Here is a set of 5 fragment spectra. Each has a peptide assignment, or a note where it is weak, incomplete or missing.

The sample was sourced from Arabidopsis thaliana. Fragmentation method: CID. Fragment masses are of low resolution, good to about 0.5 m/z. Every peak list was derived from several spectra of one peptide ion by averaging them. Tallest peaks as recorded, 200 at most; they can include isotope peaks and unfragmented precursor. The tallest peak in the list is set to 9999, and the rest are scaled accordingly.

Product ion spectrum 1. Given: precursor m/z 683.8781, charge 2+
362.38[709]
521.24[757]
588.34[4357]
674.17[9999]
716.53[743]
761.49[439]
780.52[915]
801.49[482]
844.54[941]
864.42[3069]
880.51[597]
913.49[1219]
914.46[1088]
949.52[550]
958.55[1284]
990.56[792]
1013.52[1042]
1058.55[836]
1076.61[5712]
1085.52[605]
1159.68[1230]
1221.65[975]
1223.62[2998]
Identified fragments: b(4) 588.34 | b(6) 864.42 | b(8) 1076.61 | y(5)-H2O 761.49 | b(8)-H2O 1058.55 | a(7) 949.52
Peptide call: (+144.10)-TVNEM(+15.99)ELVK(+144.10)
Match probability: 0.90
Lower-ranked matches: none
Modifications: an iTRAQ 4-plex tag on the N-terminus, oxidation on M5 and an iTRAQ 4-plex tag on K9
Chemical formula: C53[13C]6H103N13[15N]2O19S
Monoisotopic mass: 1365.7417 Da
Order taken from the database: T1-E4, M5-E6, L7-V8

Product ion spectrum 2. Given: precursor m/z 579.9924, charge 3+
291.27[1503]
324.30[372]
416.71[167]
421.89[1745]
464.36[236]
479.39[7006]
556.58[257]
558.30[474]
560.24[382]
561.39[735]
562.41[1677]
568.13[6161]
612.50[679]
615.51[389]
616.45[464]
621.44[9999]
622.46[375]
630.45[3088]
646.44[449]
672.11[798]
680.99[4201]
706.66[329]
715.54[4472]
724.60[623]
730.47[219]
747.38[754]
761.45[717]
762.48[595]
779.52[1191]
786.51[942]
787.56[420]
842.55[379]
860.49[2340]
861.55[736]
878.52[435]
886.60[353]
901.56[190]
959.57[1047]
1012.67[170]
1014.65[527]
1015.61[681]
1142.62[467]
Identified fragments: y(1) 291.27 | y(3) 479.39 | y(6) 779.52 | y(7) 878.52 | b(5) 646.44 | b(6) 747.38 | b(7) 860.49 | b(8) 959.57 | b(11)^2+ 630.45 | b(12)^2+ 680.99 | b(13)^2+ 724.60 | y(4)-NH3 561.39 | y(6)-H2O 761.45 | b(7)-H2O 842.55 | b(7)-H2O^2+ 421.89 | b(10)-H2O 1142.62 | b(11)-H2O^2+ 621.44 | b(13)-H2O^2+ 715.54
Peptide call: (+144.10)-GPEFATIVNSVTSK(+144.10)
Match probability: 0.90
Lower-ranked matches: none
Modifications: an iTRAQ 4-plex tag on the N-terminus and an iTRAQ 4-plex tag on K14
Chemical formula: C72[13C]6H128N18[15N]2O24
Monoisotopic mass: 1736.9552 Da
Order taken from the database: G1-A5, N9-V11

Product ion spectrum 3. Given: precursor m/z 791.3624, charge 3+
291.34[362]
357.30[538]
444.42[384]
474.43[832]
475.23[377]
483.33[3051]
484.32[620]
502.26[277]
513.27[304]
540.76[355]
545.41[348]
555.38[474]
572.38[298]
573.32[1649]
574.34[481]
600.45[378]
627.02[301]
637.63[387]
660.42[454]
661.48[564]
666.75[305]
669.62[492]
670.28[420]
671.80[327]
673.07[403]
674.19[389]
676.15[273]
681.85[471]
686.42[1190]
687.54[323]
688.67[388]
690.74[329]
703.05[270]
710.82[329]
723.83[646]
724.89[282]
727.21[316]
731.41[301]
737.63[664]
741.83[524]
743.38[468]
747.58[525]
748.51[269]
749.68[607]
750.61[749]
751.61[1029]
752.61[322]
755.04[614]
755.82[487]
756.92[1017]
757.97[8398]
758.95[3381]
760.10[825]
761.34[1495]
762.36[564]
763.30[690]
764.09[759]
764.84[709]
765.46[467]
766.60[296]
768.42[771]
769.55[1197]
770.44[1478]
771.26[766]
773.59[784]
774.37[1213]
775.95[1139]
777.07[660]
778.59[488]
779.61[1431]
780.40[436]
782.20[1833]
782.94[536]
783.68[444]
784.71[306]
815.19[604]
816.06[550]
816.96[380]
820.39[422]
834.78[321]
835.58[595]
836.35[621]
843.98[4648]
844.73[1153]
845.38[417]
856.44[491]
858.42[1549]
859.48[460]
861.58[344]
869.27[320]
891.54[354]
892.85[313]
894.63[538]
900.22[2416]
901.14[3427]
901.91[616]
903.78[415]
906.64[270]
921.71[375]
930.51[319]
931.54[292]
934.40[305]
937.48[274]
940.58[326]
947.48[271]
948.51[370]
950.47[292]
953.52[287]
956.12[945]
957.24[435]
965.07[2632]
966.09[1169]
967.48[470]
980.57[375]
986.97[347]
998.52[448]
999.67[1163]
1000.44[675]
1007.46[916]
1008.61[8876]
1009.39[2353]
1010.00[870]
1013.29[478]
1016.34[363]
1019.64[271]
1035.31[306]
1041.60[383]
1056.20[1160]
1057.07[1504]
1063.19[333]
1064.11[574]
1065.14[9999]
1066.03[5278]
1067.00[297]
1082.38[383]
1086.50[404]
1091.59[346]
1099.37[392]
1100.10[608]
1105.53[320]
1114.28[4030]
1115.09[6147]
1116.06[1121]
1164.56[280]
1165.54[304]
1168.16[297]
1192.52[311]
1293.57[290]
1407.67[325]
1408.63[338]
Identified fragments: y(7)^2+ 483.33 | y(12)^2+ 757.97 | y(14)^2+ 843.98 | y(15)^2+ 900.22 | y(16)^2+ 965.07 | y(17)^2+ 1008.61 | y(18)^2+ 1065.14 | b(2) 357.30 | b(4) 573.32 | b(5) 686.42 | b(6) 743.38 | b(7) 858.42 | b(12) 1407.67 | y(16)-H2O^2+ 956.12 | y(17)-H2O^2+ 999.67 | y(18)-H2O^2+ 1056.20 | b(4) isotope 574.34 | b(5) isotope 687.54 | b(7) isotope 859.48 | b(12) isotope 1408.63
Peptide call: (+144.10)-VISELGDSAFEDQC(+57.02)GRC(+57.02)ER
Match probability: 0.99
Lower-ranked matches: none
Modifications: an iTRAQ 4-plex tag on the N-terminus, carbamidomethylation on C14 and carbamidomethylation on C17
Chemical formula: C93[13C]3H154N29[15N]O36S2
Monoisotopic mass: 2371.0654 Da
Order taken from the database: S8-D12, Q13-R19

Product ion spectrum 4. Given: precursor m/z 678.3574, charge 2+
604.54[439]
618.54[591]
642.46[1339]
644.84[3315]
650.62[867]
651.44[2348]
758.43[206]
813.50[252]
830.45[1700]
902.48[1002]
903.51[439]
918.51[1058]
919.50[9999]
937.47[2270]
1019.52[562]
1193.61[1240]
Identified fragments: y(5) 651.44 | b(7) 919.50 | y(8)-H2O 918.51 | b(7)-NH3 902.48 | b(7)-NH3 isotope 903.51
Peptide call: (+144.10)-QFDGLVDVYR
Match probability: 0.60
Lower-ranked matches: none

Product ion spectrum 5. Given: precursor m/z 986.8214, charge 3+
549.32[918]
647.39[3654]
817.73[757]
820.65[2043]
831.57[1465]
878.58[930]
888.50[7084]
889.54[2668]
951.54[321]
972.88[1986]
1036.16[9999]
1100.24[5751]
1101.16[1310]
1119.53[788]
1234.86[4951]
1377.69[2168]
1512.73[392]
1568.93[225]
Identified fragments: y(6) 647.39 | y(8) 831.57 | y(9) 888.50 | y(17)^2+ 817.73 | b(14)^2+ 820.65 | b(19)^2+ 1036.16 | b(21)^2+ 1100.24 | b(24)^2+ 1234.86 | y(20)-H2O^2+ or y(20)-NH3^2+ 972.88 | y(9) isotope 889.54
Peptide call: (+144.10)-DAVTHLTDAQEWAGGGSMVGALVGSTQR
Match probability: 0.90
Lower-ranked matches: none
Modifications: an iTRAQ 4-plex tag on the N-terminus
Chemical formula: C122[13C]3H200N37[15N]O43S
Monoisotopic mass: 2957.4423 Da
Order taken from the database: D1-E11, W12-G14, G15-V19, V23-G24, S25-R28